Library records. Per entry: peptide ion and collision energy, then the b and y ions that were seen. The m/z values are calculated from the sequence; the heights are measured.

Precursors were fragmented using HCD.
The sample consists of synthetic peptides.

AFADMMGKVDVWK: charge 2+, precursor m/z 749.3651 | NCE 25
147.113 601 y(1)
219.113 827 b(2)
290.150 254 b(3)
333.192 678 y(2)
405.177 434 b(4)
432.261 562 y(3)
536.217 287 b(5)
547.280 467 y(9)²⁺
547.287 467 y(4)
604.794 445 y(10)²⁺
640.312 999 y(11)²⁺
646.356 372 y(5)
667.258 265 b(6)
713.846 404 y(12)²⁺
774.451 132 y(6)
831.472 971 y(7)
951.443 74 b(9)
962.513 673 y(8)
1066.470 613 b(10)
1093.553 447 y(9)
1165.538 652 b(11)
1208.580 410 y(10)
1279.617 457 y(11)
1351.617 295 b(12)

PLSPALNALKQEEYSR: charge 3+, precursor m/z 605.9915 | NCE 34
175.119 114 y(1)
211.144 732 b(2)
262.151 69 y(2)
298.176 405 b(3)
395.229 15 b(4)
406.183 8 y(6)²⁺
425.214 198 y(3)
466.266 61 b(5)
470.230 80 y(7)²⁺
526.772 48 y(8)²⁺
554.257 195 y(4)
562.291 50 y(9)²⁺
579.350 49 b(6)
619.312 141 y(10)²⁺
675.854 280 y(11)²⁺
683.299 310 y(5)
693.393 36 b(7)
711.373 208 y(12)²⁺
759.899 999 y(13)²⁺
764.430 54 b(8)
803.415 980 y(14)²⁺
811.358 666 y(6)
859.957 191 y(15)²⁺
939.453 613 y(7)
1052.537 372 y(8)
1123.574 278 y(9)
1237.617 443 y(10)
1350.701 109 y(11)
1421.738 79 y(12)
1518.791 21 y(13)

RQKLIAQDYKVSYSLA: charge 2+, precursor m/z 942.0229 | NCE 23
526.346 29 b(4)
540.266 32 y(5)
622.859 71 b(10)²⁺
639.335 31 y(6)
639.430 70 b(5)
672.393 317 b(11)²⁺
710.467 37 b(6)
715.909 115 b(12)²⁺
767.430 44 y(7)
797.441 255 b(13)²⁺
838.526 29 b(7)
840.957 357 b(14)²⁺
897.499 999 b(15)²⁺
930.493 149 y(8)
953.553 243 b(8)
1116.616 32 b(9)
1343.779 49 b(11)